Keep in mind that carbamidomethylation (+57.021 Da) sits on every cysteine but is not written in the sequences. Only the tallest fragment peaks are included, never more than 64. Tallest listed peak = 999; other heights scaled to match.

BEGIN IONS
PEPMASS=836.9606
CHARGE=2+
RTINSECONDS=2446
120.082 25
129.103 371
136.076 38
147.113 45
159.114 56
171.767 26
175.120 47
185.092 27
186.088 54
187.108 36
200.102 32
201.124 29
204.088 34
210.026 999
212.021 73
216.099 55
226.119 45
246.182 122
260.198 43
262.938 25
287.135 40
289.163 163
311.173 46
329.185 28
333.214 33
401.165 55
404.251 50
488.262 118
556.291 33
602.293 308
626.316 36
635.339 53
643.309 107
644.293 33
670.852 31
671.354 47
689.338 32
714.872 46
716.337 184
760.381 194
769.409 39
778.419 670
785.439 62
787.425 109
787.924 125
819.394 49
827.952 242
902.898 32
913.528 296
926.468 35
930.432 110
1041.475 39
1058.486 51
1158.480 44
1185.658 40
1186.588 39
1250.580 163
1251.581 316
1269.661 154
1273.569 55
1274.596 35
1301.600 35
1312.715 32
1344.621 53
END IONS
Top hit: SPFRPTVKPSGDASKV (confident)
Modifications: none; Formula: C74H121N21O23; Calculated mass: 1671.8944 Da; Precursor mass error: +7.3 ppm; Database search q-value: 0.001; From protein: Calponin-homology (CH) domain-containing protein (NEMVEDRAFT_v1g239614, A7RNL3); Position in protein: 1854-1869; Observed mass: 1671.907 Da; Order not shown by the fragments: S1-P2, F3-R4, P5-V7, P9-D12
Matched peaks:
y(2) 246.182
y(3) 333.214
y(4) 404.251
y(8) 760.381
y(12) 1185.658
b(2) 185.092
b(4) 488.262
b(7) 785.439
b(8) 913.528
b(12) 1269.661
b(12) 2+ 635.339
b(13) 2+ 670.852
b(15) 2+ 778.419
b(15)-H2O 2+ 769.409
precursor-H2O 2+ 827.952
imm(F) 120.082
b(13) 2+ iso1 671.354

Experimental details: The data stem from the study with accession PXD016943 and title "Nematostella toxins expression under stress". Origin (species): Nematostella vectensis. Conditions of this sample: material: whole polyps (3 females pooled); strain: North Carolina population; treatment: control (20 °C, normal conditions). Digestion protease: trypsin. Run on Q Exactive, fragmented with HCD.